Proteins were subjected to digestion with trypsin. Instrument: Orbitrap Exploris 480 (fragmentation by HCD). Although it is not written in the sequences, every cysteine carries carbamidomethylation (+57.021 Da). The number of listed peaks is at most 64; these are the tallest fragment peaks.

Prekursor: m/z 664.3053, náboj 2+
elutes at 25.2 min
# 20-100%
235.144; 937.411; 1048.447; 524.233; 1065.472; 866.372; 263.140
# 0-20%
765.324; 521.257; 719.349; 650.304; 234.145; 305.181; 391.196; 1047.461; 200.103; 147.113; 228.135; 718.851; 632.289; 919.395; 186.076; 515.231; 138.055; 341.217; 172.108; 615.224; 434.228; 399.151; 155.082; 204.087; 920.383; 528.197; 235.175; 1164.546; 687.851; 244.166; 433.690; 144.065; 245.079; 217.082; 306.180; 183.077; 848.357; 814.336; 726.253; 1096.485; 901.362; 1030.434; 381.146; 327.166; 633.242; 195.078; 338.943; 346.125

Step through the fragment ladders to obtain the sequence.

The precursor, m/z 664.3053 with charge state 2+, has neutral mass 1326.596 Da.

The y ions, taken from the C-terminus, build up from water plus a proton (19.018):
y1 147.113: +128.095 = K
y2 234.145: +87.032 = S
y3 305.181: +71.036 = A
y4 434.228: +129.047 = E
y5 521.257: +87.029 = S
y6 650.304: +129.047 = E
y7 765.324: +115.020 = D
y8 866.372: +101.048 = T
y9 937.411: +71.039 = A
y10 1065.472: +128.061 = Q
y11 1164.546: +99.074 = V
Step from the final y ion to the whole peptide (MH+): 163.06 = Y

From a start of one proton (1.007), the b ions read from the N-terminal end:
b2 263.140: +262.133 = a gap (could be V + Y, in either order)
b3 391.196: +128.056 = Q

The peptide in the match is YVQATDESEASK, at 1326.594 Da by calculation.

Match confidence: high
Matched peaks: 147.113: y1 | 172.108: int. QA-CO | 200.103: int. QA | 217.082: int. TD | 228.135: int. VQ | 234.145: y2 | 235.144: a2 | 245.079: int. DE | 263.140: b2 | 305.181: y3 | 346.125: int. TDE | 391.196: b3 | 433.690: y8 2+ | 434.228: y4 | 521.257: y5 | 524.233: y10-H2O 2+ | 632.289: y6-H2O | 650.304: y6 | 765.324: y7 | 848.357: y8-H2O | 866.372: y8 | 919.395: y9-H2O | 920.383: y9-NH3 | 937.411: y9 | 1047.461: y10-H2O | 1048.447: y10-NH3 | 1065.472: y10 | 1164.546: y11